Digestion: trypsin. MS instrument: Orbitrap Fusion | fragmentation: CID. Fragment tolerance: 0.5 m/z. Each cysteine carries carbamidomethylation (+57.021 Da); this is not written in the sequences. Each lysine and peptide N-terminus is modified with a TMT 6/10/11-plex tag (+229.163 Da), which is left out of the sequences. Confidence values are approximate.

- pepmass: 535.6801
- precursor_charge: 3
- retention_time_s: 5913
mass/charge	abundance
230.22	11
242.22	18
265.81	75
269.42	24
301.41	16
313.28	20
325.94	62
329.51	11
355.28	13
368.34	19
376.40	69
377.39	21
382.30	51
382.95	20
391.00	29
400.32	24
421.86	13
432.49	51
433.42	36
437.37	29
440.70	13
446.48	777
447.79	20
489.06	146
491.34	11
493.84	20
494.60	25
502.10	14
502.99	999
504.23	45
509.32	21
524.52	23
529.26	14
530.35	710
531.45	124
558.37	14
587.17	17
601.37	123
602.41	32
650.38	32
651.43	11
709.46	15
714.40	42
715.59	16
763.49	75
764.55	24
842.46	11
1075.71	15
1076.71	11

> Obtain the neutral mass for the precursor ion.
Take the m/z, subtract 1.00728, multiply what remains by 3, and you get 1604.018 Da.

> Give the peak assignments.
376.40 is y1, 530.35 is y3, 265.81 is y3++, 601.37 is y4, 714.40 is y5, 400.32 is b2, 269.42 is b3++, 650.38 is b4, 325.94 is b4++, 763.49 is b5, 446.48 is b6++, 502.99 is b7++, 1075.71 is b8, 437.37 is b6-H2O++, 493.84 is b7-H2O++, 509.32 is a3, 377.39 is y1 iso1, 531.45 is y3 iso1, 602.41 is y4 iso1, 651.43 is b4 iso1, 715.59 is y5 iso1, 764.55 is b5 iso1, 1076.71 is b8 iso1

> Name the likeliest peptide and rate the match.
VAHLLQLAPGK [99%]

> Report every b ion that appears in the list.
b2, b3, b4, b5, b6, b7 and b8.